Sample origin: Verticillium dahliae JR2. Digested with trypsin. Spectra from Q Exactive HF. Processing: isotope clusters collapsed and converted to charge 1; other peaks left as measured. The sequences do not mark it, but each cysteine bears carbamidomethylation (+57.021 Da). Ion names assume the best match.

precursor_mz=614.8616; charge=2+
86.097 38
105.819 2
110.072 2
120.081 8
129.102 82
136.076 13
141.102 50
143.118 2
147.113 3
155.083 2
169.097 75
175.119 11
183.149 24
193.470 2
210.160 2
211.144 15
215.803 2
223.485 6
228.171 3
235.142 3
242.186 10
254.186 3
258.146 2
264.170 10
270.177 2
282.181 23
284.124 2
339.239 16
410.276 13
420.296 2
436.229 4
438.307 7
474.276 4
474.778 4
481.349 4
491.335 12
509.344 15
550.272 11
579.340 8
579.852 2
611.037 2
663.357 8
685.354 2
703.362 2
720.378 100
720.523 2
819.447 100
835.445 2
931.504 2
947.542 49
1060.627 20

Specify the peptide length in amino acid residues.
Length: 12 residues.

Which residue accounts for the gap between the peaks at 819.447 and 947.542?
Difference 128.095, in line with lysine (K) (residue mass 128.095).

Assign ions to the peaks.
y1 at 175.12, y4 at 436.23, y5 at 550.27, y6 at 663.36, y7 at 720.38, y8 at 819.45, y9 at 947.54, y9++ at 474.28, y10 at 1060.63, y11++ at 579.34, b2 at 169.10, b3 at 282.18, b4 at 410.28, b5 at 509.34, b3-H2O at 264.17, b5-H2O at 491.34, a2 at 141.10, a3 at 254.19, a5 at 481.35, int(PI-CO) at 183.15, int(PI) at 211.14, int(KV) at 228.17, int(IK) at 242.19, int(PIK) at 339.24, int(PIKV) at 438.31, Imm-L/I at 86.10, Imm-F at 120.08, y9++ 13C at 474.78

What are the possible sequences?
{"APIKVGINGFGR": "99%"}

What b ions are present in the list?
b2, b3, b4 and b5.

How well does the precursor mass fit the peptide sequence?
Using the theoretical m/z of 614.8617, one obtains an error of -0.1 ppm.